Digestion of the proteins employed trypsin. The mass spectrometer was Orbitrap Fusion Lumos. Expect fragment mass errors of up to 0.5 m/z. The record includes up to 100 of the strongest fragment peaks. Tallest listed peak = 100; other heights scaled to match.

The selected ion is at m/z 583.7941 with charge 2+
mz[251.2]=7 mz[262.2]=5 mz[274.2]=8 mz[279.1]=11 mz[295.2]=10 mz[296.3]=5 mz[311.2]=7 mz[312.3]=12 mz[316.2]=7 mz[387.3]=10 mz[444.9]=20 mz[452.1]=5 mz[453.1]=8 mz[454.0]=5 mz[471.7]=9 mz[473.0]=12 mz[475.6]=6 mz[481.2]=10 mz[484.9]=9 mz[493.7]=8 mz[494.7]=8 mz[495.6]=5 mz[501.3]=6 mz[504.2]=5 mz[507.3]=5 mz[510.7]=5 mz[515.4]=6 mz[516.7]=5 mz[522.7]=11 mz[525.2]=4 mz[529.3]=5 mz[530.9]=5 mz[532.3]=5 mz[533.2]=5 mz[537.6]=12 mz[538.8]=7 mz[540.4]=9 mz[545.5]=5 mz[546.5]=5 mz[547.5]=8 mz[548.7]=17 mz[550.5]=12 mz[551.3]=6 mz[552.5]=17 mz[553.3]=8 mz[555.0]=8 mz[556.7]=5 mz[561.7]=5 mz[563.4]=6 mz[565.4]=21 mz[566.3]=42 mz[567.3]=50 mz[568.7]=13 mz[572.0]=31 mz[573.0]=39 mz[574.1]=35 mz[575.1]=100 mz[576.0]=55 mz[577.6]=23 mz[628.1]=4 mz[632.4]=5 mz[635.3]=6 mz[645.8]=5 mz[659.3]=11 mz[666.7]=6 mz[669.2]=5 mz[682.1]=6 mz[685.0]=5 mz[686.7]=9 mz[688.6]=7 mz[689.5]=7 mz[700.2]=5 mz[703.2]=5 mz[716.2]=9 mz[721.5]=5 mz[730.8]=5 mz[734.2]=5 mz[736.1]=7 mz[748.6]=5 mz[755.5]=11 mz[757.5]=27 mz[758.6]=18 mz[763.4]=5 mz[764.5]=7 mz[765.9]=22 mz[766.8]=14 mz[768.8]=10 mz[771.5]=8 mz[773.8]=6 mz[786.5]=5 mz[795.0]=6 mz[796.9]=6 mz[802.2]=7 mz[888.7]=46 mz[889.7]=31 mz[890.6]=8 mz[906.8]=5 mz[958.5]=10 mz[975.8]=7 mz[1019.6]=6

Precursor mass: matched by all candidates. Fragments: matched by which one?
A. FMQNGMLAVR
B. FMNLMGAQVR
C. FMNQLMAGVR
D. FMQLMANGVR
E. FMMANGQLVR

Final answer: E, FMMANGQLVR.

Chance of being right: 0.99
Annotation:
- y2, 274.2
- y3, 387.3
- y4, 515.4
- y6, 686.7
- y7, 757.5
- y8, 888.7
- y8 2+, 444.9
- y9, 1019.6
- b2, 279.1
- b4, 481.2
- b6-NH3, 635.3
- b7-NH3, 763.4
- a2, 251.2
- precursor-H2O 2+, 575.1
- y8 iso1, 889.7